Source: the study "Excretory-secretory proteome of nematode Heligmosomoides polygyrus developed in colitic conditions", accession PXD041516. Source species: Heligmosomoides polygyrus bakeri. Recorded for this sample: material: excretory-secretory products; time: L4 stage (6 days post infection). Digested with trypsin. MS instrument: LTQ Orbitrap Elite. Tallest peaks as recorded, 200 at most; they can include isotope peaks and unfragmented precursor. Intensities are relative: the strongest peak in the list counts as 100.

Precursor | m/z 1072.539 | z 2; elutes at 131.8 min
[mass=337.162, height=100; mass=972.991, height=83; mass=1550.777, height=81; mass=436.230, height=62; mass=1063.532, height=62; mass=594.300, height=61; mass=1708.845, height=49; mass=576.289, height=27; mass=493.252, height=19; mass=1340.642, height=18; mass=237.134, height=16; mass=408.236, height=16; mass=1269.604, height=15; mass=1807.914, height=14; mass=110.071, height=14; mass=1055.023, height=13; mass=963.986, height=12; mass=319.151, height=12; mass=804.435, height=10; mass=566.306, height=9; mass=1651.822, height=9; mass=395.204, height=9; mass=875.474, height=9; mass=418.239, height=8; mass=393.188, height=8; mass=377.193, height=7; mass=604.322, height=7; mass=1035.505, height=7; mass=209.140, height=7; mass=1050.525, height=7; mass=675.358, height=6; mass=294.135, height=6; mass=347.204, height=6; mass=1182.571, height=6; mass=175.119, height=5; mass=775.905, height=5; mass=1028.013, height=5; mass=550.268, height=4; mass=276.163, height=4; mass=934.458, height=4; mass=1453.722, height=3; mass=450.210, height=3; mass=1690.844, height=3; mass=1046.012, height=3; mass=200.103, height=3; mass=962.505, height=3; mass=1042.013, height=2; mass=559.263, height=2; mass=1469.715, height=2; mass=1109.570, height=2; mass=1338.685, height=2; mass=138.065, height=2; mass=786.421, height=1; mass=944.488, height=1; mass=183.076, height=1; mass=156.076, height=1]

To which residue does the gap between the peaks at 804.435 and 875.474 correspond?
The spacing comes out at 71.039. That corresponds to alanine (A), residue mass 71.037.

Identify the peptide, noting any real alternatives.
AQHVGTPIASFTQMAWAATR (high, 99%)

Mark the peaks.
175.119 y1, 347.204 y3, 418.239 y4, 604.322 y5, 675.358 y6, 934.458 y8, 1035.505 y9, 1182.571 y10, 1269.604 y11, 1340.642 y12, 1453.722 y13, 1550.777 y14, 1651.822 y15, 1708.845 y16, 1807.914 y17, 972.991 y18++, 200.103 b2, 337.162 b3, 436.230 b4, 493.252 b5, 594.300 b6, 804.435 b8, 875.474 b9, 962.505 b10, 1109.570 b11, 1338.685 b13, 1469.715 b14, 1690.844 y16-H2O, 963.986 y18-H2O++, 1028.013 y19-H2O++, 183.076 b2-NH3, 319.151 b3-H2O, 576.289 b6-H2O, 786.421 b8-H2O, 944.488 b10-H2O, 408.236 a4, 566.306 a6, 1063.532 p-H2O++, 209.140 internal HV-CO, 237.134 internal HV, 395.204 internal HVGT, 110.071 immonium H

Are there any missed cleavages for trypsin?
No missed sites.

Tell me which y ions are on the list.
y1, y3, y4, y5, y6, y8, y9, y10, y11, y12, y13, y14, y15, y16, y17 and y18.

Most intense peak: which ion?
The peak at m/z 337.162 is assigned to b3, which represents the first 3 residues (AQH), charge 1+.

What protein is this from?
Venom allergen/ancylostoma secreted protein-like 1 isoform 3 (G4XWW5), residues 384 to 403.